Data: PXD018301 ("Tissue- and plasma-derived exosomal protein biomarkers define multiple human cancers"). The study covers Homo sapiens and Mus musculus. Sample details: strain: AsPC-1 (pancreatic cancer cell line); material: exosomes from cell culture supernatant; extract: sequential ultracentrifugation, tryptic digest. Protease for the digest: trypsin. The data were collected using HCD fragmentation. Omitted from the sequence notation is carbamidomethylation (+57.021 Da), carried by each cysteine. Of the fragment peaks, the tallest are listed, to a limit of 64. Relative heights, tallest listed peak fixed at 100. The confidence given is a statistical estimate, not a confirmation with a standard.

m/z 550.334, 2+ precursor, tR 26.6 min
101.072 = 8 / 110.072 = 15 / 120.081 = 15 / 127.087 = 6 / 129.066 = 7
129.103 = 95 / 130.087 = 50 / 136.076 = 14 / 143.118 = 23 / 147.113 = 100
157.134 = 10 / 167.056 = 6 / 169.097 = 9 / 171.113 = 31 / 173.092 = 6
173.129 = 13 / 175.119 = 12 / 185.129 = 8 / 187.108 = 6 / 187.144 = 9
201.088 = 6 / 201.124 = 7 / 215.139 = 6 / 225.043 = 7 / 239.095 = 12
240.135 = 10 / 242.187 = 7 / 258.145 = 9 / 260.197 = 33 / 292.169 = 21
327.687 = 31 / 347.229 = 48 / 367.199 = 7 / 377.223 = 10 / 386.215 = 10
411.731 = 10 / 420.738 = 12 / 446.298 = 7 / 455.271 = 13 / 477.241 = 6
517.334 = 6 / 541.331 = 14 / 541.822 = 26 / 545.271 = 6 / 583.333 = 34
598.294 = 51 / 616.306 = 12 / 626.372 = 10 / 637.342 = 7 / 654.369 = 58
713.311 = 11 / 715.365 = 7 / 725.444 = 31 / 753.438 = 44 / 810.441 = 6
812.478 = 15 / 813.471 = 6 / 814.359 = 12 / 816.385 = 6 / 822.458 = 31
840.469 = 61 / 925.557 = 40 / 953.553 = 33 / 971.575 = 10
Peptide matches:
* RANIQAVSLK, confident
Modified residues: none; Share of listed intensity explained: 77%; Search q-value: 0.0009; Neutral mass: 1098.653 Da; Cleavage: one end was not made by the enzyme; Stretches of unproven order: R1-I4
Annotated peaks: {"y1": 147.113, "y2": 260.197, "y3": 347.229, "y4": 446.298, "y5": 517.334, "b4": 455.271, "b5": 583.333, "b5++": 292.169, "b6": 654.369, "b6++": 327.687, "b7": 753.438, "b7++": 377.223, "b8": 840.469, "b8++": 420.738, "b9": 953.553, "y1-H2O": 129.103, "y1-NH3": 130.087, "y2-H2O": 242.187, "b6-NH3": 637.342, "b8-H2O": 822.458, "b8-H2O++": 411.731, "a6": 626.372, "a7": 725.444, "a8": 812.478, "a9": 925.557, "precursor-H2O++": 541.331, "precursor-NH3++": 541.822, "internal AV-CO": 143.118, "internal VS-H2O": 169.097, "internal AV": 171.113, "internal SL-CO": 173.129, "internal VS": 187.108, "internal SL": 201.124, "internal AVS-H2O": 240.135, "internal AVS": 258.145, "imm Q": 101.072}